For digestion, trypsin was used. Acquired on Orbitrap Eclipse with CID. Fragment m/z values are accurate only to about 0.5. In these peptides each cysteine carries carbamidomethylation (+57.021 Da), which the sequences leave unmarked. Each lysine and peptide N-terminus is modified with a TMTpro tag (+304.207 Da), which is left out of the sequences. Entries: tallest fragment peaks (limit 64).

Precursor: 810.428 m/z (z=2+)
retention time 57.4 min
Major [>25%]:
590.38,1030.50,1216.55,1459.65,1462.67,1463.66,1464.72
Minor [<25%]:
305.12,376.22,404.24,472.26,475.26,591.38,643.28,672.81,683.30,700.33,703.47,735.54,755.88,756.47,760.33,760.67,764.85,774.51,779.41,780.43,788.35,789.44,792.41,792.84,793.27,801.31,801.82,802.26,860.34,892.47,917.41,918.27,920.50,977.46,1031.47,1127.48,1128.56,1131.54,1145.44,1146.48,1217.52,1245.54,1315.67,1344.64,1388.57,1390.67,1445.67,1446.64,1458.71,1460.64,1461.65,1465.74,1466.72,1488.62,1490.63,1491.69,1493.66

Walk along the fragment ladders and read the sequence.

The precursor's neutral mass is 1618.841 Da, given m/z 810.428 and charge 2+.

y series from the C-terminal end, starting value H2O + H+ (19.018):
y 643.28: +624.26 = a stretch that the mass alone does not identify
y 700.33: +57.05 = G
y 860.34: +160.01 = C(+57.02)
y 917.41: +57.07 = G
y 1030.50: +113.09 = L/I
y 1145.44: +114.94 = D
y 1216.55: +71.11 = A
Gap from the last y ion to MH+: 403.30 = V with the terminal +304.21

b ladder, starting at 1.007 for a proton, read from the N-terminus:
b1 404.24: +403.23 = V with the terminal +304.21
b2 475.26: +71.02 = A
b3 590.38: +115.12 = D
b4 703.47: +113.09 = L/I
b5 760.33: +56.86 = G
b6 920.50: +160.17 = C(+57.02)
b7 977.46: +56.96 = G
b9 1131.54: +154.08 = a gap that fits G + P (order open)
b10 1245.54: +114.00 = N
b11 1344.64: +99.10 = V
b12 1445.67: +101.03 = T
(MH+ - H2O) less the final b ion: 156.17 = R

Putting the steps together: VADLGCG[154.08]NVTR. This is not a full sequence. Read L as L or I.

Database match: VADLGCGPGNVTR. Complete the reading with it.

The gap of 154.08 is PG, calculated 154.074.
The whole peptide comes to 1618.842 Da, against 1618.841 measured.

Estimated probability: 0.99
Peak labels:
  1030.50 y10
  590.38 b3
  1216.55 y12
  404.24 b1
  917.41 y9
  1145.44 y11
  1031.47 y10 iso1
  801.31 prec-H2O²⁺
  920.50 b6
  977.46 b7
  475.26 b2
  700.33 y7
  703.47 b4
  376.22 a1
  1445.67 b12
  1217.52 y12 iso1
  643.28 y6
  591.38 b3 iso1
  760.33 b5
  1245.54 b10
  1344.64 b11
  1446.64 b12 iso1
  860.34 y8
  892.47 a6
  683.30 y7-NH3
  1127.48 y11-H2O
  1146.48 y11 iso1
  918.27 y9 iso1
  472.26 y4-NH3
  1131.54 b9